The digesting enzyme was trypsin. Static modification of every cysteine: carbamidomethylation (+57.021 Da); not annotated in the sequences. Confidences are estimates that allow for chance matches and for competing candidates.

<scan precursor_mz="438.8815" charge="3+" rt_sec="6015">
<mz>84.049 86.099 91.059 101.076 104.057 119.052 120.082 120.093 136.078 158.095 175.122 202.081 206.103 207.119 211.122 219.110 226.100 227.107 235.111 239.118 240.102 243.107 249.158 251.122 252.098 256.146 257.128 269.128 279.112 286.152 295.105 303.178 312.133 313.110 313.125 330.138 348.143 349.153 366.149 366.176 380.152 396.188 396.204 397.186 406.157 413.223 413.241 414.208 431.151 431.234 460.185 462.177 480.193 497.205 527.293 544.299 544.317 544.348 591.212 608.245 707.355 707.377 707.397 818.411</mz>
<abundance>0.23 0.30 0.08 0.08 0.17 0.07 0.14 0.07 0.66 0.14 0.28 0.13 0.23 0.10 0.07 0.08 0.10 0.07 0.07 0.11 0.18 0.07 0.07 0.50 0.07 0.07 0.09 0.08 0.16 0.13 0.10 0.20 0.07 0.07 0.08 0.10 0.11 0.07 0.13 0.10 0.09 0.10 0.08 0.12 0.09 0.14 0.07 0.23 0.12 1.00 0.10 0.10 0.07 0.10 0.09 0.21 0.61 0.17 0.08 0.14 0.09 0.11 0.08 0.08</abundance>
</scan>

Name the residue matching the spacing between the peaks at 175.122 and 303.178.
The distance between the peaks is 128.056, which fits the residue mass of glutamine (Q), 128.059.

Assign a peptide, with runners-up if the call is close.
MFSNQYIQQR
How sure: 99%

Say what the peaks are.
431.234 y3
136.078 Imm-Y
544.317 y4
251.122 a2
86.099 Imm-L/I
175.122 y1
414.208 y3-NH3
303.178 y2
279.112 b2
158.095 y1-NH3
413.223 y3-H2O
608.245 b5
120.082 Imm-F
202.081 internal SN
286.152 y2-NH3
366.149 b3
348.143 b3-H2O
707.377 y5
462.177 b4-H2O
330.138 internal SNQ
527.293 y4-NH3
818.411 y6-NH3
591.212 b5-NH3
480.193 b4
243.107 internal NQ

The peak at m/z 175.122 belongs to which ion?
The peak at m/z 175.122 belongs to y1, i.e. the last residue (R), charge 1+.

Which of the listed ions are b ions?
b2, b3, b4 and b5.

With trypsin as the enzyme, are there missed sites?
Missed sites: 0.